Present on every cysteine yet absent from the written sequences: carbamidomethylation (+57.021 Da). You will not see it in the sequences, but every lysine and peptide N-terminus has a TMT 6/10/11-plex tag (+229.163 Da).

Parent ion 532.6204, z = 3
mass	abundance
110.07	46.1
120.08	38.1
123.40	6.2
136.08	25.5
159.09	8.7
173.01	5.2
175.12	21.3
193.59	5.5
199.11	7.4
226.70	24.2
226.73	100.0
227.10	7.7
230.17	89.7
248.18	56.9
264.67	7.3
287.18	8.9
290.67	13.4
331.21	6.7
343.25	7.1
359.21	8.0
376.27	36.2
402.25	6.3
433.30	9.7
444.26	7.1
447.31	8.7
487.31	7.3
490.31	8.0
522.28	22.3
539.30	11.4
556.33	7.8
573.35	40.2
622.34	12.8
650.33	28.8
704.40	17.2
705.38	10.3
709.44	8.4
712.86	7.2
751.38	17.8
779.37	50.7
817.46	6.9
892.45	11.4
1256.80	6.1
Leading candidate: EYQELMNT[Dehydrated]K (prob. 90%)
Mods: dehydration on T8
Elemental formula: C65[13C]8H116N14[15N]2O21S
Explained intensity: 46%
Bond coverage: 7 of 8
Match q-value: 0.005
From protein: Keratin, type II cytoskeletal 5 (KRT5, P13647)
Location: 452-460
Species: Homo sapiens
Precursor neutral mass: 1594.839 Da
Explained peaks: 136.08 imm(Y); 230.17 tag ion; 287.18 y3++; 331.21 a1; 359.21 b1; 376.27 y1; 522.28 b2; 556.33 y3-NH3; 573.35 y3; 622.34 a3; 650.33 b3; 704.40 y4; 751.38 a4; 779.37 b4; 892.45 b5

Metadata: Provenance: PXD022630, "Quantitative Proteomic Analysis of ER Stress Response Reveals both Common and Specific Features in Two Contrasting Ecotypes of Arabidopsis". Species: Arabidopsis thaliana. Experimental condition: material: whole seedlings. Proteins were subjected to digestion with trypsin. Instrument and fragmentation method: Q Exactive, HCD.